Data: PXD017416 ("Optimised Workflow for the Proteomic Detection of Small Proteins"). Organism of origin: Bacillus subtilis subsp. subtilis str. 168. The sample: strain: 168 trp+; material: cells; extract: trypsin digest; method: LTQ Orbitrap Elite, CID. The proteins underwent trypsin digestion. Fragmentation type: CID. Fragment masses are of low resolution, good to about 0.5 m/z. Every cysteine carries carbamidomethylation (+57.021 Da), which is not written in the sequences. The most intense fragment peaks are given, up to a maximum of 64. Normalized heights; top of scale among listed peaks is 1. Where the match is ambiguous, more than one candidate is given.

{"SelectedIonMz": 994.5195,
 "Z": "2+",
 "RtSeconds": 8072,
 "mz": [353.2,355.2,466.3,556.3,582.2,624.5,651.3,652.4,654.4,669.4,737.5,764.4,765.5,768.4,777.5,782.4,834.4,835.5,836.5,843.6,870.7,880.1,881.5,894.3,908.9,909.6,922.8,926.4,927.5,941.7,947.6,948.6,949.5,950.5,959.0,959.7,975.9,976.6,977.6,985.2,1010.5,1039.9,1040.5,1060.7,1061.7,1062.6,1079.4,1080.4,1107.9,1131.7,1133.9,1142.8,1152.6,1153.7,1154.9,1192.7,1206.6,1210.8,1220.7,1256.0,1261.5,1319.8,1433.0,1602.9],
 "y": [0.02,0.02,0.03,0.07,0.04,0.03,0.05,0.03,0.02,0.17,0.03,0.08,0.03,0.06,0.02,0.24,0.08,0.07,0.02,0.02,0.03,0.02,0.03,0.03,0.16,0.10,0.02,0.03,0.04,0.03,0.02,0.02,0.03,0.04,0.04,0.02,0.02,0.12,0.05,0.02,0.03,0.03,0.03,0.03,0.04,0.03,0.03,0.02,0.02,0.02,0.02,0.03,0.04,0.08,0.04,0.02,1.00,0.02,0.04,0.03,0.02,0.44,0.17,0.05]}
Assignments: 1206.6: y10; 1319.8: y11; 782.4: b8; 669.4: b7; 1433.0: y12; 764.4: b8-H2O; 556.3: b6; 768.4: y6; 651.3: b7-H2O; 1602.9: y14; 582.2: y4; 959.0: y17^2+; 1220.7: b12; 881.5: y7; 1010.5: y8; 1192.7: a12
Proposed sequence: ADQAGLIIPVEISVYEDR
Confidence: near certain
Runners-up: none
Formula: C88H142N22O30
Calculated monoisotopic mass: 1987.0262 Da
Precursor mass error: -0.9 ppm
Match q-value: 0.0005
Protein match: Large ribosomal subunit protein uL11 (rplK, Q06796)
Protein positions: 47-64
Species: Bacillus subtilis
Termini: one end was not made by the enzyme
Order not shown by the fragments: D2-A4, G5-L6, P9-V10, S13-V14, Y15-R18